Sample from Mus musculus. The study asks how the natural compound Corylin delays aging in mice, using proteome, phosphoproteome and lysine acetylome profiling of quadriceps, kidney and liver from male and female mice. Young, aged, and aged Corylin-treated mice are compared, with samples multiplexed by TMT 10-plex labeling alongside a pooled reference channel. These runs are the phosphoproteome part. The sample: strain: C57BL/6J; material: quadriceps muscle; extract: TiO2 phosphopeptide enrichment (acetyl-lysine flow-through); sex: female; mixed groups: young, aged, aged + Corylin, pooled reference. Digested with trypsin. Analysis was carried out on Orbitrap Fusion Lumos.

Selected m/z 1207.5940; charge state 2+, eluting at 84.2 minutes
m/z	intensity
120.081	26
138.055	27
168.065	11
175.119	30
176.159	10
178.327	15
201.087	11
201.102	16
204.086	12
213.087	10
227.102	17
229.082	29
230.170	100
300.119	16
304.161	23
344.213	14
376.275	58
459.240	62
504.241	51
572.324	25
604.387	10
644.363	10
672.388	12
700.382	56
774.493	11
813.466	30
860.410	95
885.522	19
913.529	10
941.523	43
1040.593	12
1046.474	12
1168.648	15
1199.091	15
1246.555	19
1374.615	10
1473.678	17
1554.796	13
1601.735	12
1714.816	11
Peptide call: (+229.16)-NDLQLQVQAEADGLADAEER (probable)
Mods: a TMT 6/10/11-plex tag on the N-terminus
Calculated monoisotopic mass: 2413.1924 Da
Explained intensity: 70%
Bond coverage: 13 of 19
Taxon: Mus musculus
Peak identities: 175.119: y1, 201.087: int. AE, 230.170: tag ion, 304.161: y2, 344.213: b1, 459.240: b2, 504.241: y4, 572.324: b3, 672.388: a4, 700.382: b4, 813.466: b5, 860.410: y8, 913.529: a6, 941.523: b6, 1040.593: b7, 1046.474: y10, 1168.648: b8, 1199.091: parent-NH3++, 1246.555: y12, 1374.615: y13, 1473.678: y14, 1554.796: b12, 1601.735: y15, 1714.816: y16